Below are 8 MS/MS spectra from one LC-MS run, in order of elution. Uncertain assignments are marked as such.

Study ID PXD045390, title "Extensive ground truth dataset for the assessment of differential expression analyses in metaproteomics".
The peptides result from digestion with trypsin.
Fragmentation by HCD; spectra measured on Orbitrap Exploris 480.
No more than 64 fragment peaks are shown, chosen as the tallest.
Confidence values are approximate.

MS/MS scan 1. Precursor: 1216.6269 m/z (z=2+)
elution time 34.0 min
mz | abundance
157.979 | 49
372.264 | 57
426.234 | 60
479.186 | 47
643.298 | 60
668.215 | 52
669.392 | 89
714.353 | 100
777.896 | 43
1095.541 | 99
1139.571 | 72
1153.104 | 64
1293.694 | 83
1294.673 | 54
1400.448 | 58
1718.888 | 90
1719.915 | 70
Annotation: y3 = 372.264 | y6 = 669.392 | y12 = 1293.694 | y16 = 1718.888 | b5 = 643.298 | b6 = 714.353 | b10 = 1139.571 | internal PAEK = 426.234
Best match: KQQEEAPAEKPAQQEAPAEKPK [uncertain, 60%]
Neutral mass: 2431.239 Da

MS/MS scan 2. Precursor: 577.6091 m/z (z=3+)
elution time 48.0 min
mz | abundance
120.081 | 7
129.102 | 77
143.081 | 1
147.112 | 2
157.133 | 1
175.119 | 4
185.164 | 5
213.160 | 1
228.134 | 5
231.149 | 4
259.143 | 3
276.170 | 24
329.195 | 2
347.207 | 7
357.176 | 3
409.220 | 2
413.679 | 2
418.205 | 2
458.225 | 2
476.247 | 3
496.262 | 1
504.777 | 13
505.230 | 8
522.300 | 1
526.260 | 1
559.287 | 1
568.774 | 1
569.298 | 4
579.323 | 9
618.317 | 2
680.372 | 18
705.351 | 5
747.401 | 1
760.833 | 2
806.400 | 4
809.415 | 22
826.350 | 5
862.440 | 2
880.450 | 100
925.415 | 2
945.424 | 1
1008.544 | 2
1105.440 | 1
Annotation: y1 = 175.119 | y4 = 418.205 | y6 = 618.317 | y7 = 705.351 | y8 = 806.400 | b7 = 826.350 | b7++ = 413.679 | b8 = 925.415
Best match: C(cam)PPRDAEVTSLSGGER [probable, 90%]
Backbone bonds with an ion: 6 of 15
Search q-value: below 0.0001
Neutral mass: 1729.805 Da
Residues the ladder does not order: C1-E7, L11-S12, G13-E15

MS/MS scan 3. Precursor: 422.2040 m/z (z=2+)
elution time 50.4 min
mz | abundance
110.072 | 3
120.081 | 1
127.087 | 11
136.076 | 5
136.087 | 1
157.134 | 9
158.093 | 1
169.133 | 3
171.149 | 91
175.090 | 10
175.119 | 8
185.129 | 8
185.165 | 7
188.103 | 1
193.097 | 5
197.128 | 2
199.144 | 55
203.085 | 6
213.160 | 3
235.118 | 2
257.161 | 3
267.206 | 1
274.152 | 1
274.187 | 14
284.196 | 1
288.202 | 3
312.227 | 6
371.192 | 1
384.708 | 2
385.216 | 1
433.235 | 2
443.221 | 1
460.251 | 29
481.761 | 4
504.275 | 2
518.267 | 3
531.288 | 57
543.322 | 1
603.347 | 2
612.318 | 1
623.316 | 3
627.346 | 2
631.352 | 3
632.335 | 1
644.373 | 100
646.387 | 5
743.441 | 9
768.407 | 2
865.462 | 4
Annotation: y1 = 175.119 | y2 = 288.202 | y4 = 460.251 | y5 = 623.316 | y1-NH3 = 158.093 | y3-H2O = 385.216 | y4-NH3 = 443.221 | b2-H2O = 203.085 | a2 = 193.097 | Imm-Y = 136.076
Best match: GYYGDLR [probable, 90%]
Backbone bonds with an ion: 4 of 6
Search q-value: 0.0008
Neutral mass: 842.393 Da
Residues the ladder does not order: G1-Y2, G4-D5
Likely co-fragmented peptide: VVIAGEVR, 2+, precursor 421.76. Ions: b2 = 199.144 | y2 = 274.187 | b3 = 312.227 | y5 = 531.288 | y6 = 644.373 | y7 = 743.441

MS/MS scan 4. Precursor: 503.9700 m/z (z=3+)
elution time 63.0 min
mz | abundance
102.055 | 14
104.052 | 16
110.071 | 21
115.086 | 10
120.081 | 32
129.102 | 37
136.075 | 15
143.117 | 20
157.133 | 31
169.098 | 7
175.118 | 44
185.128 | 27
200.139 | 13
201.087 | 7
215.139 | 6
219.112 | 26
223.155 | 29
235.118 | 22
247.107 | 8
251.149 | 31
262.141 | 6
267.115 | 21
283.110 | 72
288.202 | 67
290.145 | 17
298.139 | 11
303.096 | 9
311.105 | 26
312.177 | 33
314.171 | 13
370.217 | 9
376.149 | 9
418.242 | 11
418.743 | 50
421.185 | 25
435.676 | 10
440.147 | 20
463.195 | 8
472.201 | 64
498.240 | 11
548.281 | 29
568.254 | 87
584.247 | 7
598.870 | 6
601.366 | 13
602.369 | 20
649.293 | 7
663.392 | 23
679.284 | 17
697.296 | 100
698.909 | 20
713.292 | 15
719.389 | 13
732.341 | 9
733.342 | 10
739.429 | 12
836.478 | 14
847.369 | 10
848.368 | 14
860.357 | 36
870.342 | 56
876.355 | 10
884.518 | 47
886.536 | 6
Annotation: y7 = 884.518 | y10++ = 598.870 | y11++ = 663.392 | y12++ = 698.909 | b2 = 185.128 | b3 = 314.171 | y1-H2O = 129.102 | y3-NH3++ = 200.139 | a2 = 157.133 | Imm-E = 102.055
Best match: IAELAKPIEELRK [probable, 90%]
Backbone bonds with an ion: 4 of 12
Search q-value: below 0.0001
Neutral mass: 1508.888 Da
Residues the ladder does not order: L4-K6, P7-K13
Likely co-fragmented peptide: M(ox)YEFMDR, 2+, precursor 504.20. Ions: y1 = 175.118 | y2 = 290.145 | b2 = 311.105 | y3 = 421.185 | b3 = 440.147 | y4 = 568.254 | y5 = 697.296 | y6 = 860.357

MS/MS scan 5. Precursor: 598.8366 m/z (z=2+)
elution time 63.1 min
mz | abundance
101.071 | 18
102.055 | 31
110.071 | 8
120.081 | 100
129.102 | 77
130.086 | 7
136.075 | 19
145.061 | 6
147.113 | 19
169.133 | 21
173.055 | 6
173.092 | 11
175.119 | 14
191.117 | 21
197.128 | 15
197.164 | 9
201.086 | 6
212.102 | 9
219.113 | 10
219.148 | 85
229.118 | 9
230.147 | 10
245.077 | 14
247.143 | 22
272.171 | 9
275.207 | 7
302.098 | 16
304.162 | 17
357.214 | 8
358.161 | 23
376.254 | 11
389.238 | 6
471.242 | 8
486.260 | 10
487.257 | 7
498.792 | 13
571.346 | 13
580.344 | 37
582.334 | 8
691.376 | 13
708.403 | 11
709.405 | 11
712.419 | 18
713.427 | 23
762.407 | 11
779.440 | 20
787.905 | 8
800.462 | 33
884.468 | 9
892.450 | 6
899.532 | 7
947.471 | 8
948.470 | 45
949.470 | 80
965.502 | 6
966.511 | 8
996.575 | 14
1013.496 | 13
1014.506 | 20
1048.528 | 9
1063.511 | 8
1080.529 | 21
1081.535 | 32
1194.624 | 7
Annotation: y1 = 175.119 | y2 = 272.171 | y6 = 713.427 | y6++ = 357.214 | y7 = 800.462 | y8 = 899.532 | y9 = 996.575 | y9++ = 498.792 | b2 = 201.086 | a2 = 173.092 | Imm-Q = 101.071 | Imm-E = 102.055
Best match: AEPVSTQVIPR [probable, 90%]
Backbone bonds with an ion: 6 of 10
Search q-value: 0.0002
Neutral mass: 1195.659 Da
Residues the ladder does not order: A1-E2, T6-I9

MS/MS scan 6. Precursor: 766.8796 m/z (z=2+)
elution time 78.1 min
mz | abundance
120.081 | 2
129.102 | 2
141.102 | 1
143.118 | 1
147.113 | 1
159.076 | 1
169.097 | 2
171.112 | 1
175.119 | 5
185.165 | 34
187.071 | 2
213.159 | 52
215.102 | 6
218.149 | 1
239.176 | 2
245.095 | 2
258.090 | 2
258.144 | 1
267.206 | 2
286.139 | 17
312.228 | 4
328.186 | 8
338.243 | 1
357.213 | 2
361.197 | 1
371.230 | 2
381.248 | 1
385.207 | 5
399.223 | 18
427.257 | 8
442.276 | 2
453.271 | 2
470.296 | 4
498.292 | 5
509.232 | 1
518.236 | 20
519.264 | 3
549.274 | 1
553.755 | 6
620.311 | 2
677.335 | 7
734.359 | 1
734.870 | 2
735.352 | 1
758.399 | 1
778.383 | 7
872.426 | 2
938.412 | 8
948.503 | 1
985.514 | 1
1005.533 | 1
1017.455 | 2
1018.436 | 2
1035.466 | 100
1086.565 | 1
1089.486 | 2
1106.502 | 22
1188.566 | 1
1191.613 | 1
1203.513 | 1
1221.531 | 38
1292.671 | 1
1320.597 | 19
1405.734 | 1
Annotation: y1 = 175.119 | y2 = 361.197 | y4 = 519.264 | y5 = 620.311 | y6 = 677.335 | y7 = 778.383 | y8 = 938.412 | y9 = 1035.466 | y9++ = 518.236 | y10 = 1106.502 | y10++ = 553.755 | y11 = 1221.531 | y12 = 1320.597 | b2 = 213.159 | b3 = 312.228 | b4 = 427.257 | b5 = 498.292 | y9-H2O = 1017.455 | y9-NH3 = 1018.436 | y9-H2O++ = 509.232 | y10-NH3 = 1089.486 | y11-H2O = 1203.513 | a2 = 185.165 | a5 = 470.296 | internal AP-CO = 141.102 | internal TG = 159.076 | internal AP = 169.097 | internal DA = 187.071 | internal VD = 215.102 | internal PC(cam) = 258.090 | internal VDA = 286.139 | internal LVD = 328.186 | internal LVDA = 399.223
Best match: VLVDAPC(cam)TGTGTWR [secure, 99%]
Backbone bonds with an ion: 11 of 13
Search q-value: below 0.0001
Neutral mass: 1531.745 Da
Residues the ladder does not order: V1-L2, G11-T12

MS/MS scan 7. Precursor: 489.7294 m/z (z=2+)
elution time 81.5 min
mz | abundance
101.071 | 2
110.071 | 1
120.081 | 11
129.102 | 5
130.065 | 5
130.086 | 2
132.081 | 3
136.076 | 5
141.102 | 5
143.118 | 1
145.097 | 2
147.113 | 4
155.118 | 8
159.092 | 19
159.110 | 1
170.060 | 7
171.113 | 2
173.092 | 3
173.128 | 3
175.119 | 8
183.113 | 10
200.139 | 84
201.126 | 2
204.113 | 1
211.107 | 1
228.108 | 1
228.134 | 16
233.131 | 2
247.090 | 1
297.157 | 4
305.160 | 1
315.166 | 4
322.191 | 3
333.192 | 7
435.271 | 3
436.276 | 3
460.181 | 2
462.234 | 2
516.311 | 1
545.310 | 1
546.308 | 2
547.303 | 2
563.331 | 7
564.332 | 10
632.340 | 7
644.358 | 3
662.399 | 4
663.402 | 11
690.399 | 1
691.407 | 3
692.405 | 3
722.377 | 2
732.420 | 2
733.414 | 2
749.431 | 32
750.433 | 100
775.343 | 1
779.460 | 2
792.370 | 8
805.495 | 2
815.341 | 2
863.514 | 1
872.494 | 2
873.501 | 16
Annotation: y1 = 147.113 | y2 = 333.192 | y3 = 462.234 | y5 = 632.340 | y6 = 792.370 | y1-H2O = 129.102 | y1-NH3 = 130.086 | y6-NH3 = 775.343 | Imm-W = 159.092
Best match: WC(cam)GLEWK [probable, 90%]
Backbone bonds with an ion: 5 of 6
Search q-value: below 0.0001
Neutral mass: 977.444 Da
Residues the ladder does not order: G3-L4

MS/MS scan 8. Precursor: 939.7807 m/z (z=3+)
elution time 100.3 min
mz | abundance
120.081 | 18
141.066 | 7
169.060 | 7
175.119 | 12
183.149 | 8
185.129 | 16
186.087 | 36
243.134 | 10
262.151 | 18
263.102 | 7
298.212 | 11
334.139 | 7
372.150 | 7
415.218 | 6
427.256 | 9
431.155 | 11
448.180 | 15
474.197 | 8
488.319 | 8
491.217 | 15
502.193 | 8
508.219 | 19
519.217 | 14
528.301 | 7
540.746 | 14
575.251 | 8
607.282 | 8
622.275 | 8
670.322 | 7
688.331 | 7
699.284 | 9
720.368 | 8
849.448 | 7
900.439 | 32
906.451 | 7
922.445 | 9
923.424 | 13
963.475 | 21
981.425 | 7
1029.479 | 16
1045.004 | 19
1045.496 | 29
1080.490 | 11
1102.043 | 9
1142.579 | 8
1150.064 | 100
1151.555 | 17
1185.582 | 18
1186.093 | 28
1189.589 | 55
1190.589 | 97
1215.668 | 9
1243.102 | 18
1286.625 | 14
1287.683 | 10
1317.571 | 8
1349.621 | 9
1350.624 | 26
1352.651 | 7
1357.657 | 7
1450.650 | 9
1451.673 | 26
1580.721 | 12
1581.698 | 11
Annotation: y1 = 175.119 | y12 = 1357.657 | y18++ = 906.451 | y19++ = 963.475 | y20++ = 1045.004 | y22++ = 1150.064 | y23++ = 1185.582 | y24++ = 1243.102 | b2 = 186.087 | b4 = 448.180 | b5 = 519.217 | y12-H2O++ = 670.322 | b2-NH3 = 169.060 | b4-NH3 = 431.155 | b5-NH3 = 502.193 | internal FDA = 334.139 | Imm-F = 120.081 | y23++ M+1 = 1186.093
Best match: ANFDAPIYNAAAVAAEEEAEPAAAERR [probable, 90%]
Backbone bonds with an ion: 9 of 26
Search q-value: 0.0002
Protein's organism: Rhizobium johnstonii
Neutral mass: 2816.320 Da
Residues the ladder does not order: A1-N2, P6-I7, A10-A15, E16-R26
Likely co-fragmented peptide: LAIETC(cam)PEGSVLVMDSR, 2+, precursor 938.96. Ions: b2 = 185.129 | y2 = 262.151 | b3 = 298.212 | b4 = 427.256 | y4 = 508.219 | b5 = 528.301 | y5 = 607.282 | b6 = 688.331 | y6 = 720.368 | y11 = 1189.589 | y12 = 1349.621